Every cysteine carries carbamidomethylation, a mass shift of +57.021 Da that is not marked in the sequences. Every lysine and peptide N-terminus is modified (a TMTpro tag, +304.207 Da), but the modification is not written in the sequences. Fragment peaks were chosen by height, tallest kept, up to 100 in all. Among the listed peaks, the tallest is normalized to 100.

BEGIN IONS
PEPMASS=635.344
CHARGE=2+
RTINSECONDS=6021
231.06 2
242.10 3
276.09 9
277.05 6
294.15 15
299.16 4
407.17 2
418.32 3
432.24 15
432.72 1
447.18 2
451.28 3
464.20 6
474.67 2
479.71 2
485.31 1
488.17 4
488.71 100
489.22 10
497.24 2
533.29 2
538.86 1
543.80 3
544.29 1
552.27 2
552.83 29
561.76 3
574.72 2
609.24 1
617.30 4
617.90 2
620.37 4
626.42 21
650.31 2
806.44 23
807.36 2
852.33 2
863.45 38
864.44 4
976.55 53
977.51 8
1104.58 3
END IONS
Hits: {"IDSWGLQF": "confident"}
Theoretical neutral mass: 1268.6726 Da
Share of listed intensity explained: 48%
Cleavages seen: 7 of 7
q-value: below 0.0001
Source protein: Alkaline serine exoprotease A (KY5_5185, A0A291QFG7)
Position in protein: 517-524
Neutral mass: 1268.673 Da
Marked peaks: y2 +QF 294.15; y3 +L 407.17; y4 +G 464.20; y7 +DSW 852.33; b1 +I 418.32; b2 +D 533.29; b3 +S 620.37; b4 +W 806.44; b5 +G 863.45; b6 +L 976.55; b7 +Q 1104.58; y2-H2O 276.09; prec-H2O++ 626.42; b4 isotope 807.36; b5 isotope 864.44; b6 isotope 977.51

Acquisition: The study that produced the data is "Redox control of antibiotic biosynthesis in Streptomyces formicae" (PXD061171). The sample was prepared from Streptomyces formicae. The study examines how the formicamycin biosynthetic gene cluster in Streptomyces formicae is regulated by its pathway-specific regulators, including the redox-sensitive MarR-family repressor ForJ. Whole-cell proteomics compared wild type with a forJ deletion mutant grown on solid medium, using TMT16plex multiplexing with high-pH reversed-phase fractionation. Recorded for this sample: material: whole-cell biomass; medium: SFM agar; time: 5 days growth. The proteins underwent trypsin digestion. Which instrument and fragmentation? Orbitrap Eclipse and CID. Fragment m/z values are accurate only to about 0.5.